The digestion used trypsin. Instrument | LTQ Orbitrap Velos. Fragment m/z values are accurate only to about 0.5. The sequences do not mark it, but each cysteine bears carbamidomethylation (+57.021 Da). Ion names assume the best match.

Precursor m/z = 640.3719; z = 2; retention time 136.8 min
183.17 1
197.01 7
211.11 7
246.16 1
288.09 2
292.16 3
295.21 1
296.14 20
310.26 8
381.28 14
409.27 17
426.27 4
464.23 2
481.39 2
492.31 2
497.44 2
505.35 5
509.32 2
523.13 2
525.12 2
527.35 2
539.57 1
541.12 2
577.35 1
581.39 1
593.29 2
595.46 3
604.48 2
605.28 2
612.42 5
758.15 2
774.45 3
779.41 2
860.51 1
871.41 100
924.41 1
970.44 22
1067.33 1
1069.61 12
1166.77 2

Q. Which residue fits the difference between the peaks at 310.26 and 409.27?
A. Difference 99.01, in line with valine (V) (residue mass 99.07).

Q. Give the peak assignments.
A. y6 774.45, y7 +P 871.41, y8 +V 970.44, y9 +V 1069.61, b2 +LP 211.11, b3 +V 310.26, b4 +V 409.27, b3-H2O 292.16, a2 183.17, a4 381.28

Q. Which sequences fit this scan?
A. LPVVPYSTYIK - 99%

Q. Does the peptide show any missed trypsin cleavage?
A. No missed sites.

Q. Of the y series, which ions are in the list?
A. y6, y7, y8 and y9.

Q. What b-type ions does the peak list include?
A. b2, b3 and b4.